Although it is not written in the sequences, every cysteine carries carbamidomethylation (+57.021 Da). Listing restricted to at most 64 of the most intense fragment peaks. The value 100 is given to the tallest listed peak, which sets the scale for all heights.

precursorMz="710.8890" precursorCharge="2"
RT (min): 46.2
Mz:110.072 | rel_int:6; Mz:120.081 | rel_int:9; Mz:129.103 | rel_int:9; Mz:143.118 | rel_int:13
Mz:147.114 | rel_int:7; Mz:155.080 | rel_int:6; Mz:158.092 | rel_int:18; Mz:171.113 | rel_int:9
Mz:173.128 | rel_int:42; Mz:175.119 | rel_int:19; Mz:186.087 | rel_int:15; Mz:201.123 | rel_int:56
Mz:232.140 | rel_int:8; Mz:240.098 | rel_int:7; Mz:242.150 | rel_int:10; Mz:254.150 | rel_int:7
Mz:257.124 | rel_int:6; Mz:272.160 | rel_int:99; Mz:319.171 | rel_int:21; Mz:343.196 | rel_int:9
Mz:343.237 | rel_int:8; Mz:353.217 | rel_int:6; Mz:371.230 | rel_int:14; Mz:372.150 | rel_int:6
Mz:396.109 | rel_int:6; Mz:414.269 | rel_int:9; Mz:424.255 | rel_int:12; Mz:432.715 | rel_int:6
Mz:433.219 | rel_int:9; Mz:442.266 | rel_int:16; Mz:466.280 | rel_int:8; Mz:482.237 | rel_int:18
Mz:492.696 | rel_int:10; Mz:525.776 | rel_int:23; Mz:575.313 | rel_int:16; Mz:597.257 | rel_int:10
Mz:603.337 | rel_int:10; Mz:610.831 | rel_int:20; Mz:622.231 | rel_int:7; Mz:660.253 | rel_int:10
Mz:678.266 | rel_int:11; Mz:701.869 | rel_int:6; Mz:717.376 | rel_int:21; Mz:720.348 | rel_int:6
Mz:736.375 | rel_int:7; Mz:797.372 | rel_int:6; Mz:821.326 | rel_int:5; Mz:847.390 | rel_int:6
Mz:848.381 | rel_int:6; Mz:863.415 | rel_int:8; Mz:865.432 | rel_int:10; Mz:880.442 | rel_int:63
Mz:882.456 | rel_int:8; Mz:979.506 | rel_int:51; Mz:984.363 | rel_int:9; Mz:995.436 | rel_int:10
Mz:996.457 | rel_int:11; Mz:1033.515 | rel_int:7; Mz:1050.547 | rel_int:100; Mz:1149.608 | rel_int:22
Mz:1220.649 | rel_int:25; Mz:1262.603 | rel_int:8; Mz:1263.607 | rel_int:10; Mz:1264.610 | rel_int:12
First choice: SLAVAVYNHYKR (99%)
Elemental formula: C65H101N19O17; Calculated mass: 1419.7623 Da; Precursor error: +0.8 ppm; Backbone bonds with an ion: 9 of 11; Species: Bacillus atrophaeus; Residues the ladder does not order: S1-L2, Y10-K11
Peak identities: 110.072 = immonium H, 143.118 = int(AV-CO), 158.092 = y1-NH3, 171.113 = int(AV), 173.128 = a2, 175.119 = y1, 201.123 = b2, 242.150 = int(AVA), 254.150 = b3-H2O, 272.160 = b3, 343.237 = a4, 353.217 = b4-H2O, 371.230 = b4, 414.269 = a5, 424.255 = b5-H2O, 442.266 = b5, 466.280 = y3, 525.776 = y8²⁺, 575.313 = y9²⁺, 603.337 = y4, 610.831 = y10²⁺, 717.376 = y5, 863.415 = y6-NH3, 880.442 = y6, 979.506 = y7, 1033.515 = y8-NH3, 1050.547 = y8, 1149.608 = y9, 1220.649 = y10

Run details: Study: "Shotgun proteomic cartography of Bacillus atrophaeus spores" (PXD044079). The sample analysed here came from Bacillus atrophaeus ATCC 9372. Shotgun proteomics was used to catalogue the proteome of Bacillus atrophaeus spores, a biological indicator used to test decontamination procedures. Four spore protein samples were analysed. Sample conditions: strain: ATCC 9372; material: spores; extract: SDS-PAGE single band, trypsin digest. Peptides were generated by digestion with trypsin. Mass spectrometer used: Q Exactive HF.